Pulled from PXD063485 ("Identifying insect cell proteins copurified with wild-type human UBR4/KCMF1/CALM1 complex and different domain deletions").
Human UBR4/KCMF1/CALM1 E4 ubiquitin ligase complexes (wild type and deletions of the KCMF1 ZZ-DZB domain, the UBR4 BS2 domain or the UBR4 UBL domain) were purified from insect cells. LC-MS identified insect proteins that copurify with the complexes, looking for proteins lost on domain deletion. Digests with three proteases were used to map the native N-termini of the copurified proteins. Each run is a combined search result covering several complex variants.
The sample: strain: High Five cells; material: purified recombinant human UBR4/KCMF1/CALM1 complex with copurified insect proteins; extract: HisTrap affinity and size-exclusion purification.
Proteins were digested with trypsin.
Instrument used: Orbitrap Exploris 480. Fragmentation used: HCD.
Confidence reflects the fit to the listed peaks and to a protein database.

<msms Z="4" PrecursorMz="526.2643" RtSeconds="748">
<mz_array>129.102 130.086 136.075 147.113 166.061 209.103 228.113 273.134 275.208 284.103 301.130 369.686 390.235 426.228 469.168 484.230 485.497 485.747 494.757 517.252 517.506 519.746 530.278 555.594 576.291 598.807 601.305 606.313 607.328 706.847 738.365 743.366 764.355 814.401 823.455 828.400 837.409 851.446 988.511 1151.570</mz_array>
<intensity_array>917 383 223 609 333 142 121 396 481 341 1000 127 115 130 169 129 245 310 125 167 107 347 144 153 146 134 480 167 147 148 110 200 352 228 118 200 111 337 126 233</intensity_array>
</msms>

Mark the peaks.
301.13 is b2, 129.10 is y1-H2O, 147.11 is y1, 275.21 is y2, 601.31 is y17³⁺, 273.13 is a2, 130.09 is y1-NH3, 519.75 is b10²⁺, 485.75 is y18⁴⁺ 13C, 485.50 is y18⁴⁺, 1151.57 is b11, 814.40 is y7, 136.08 is imm. Y, 743.37 is y6, 469.17 is internal-HTDD, 606.31 is y5, 576.29 is b11²⁺, 209.10 is internal-HA, 484.23 is b9²⁺, 390.24 is y3

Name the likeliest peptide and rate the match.
YHHGRSSAAALHAHTDDKK - 0.99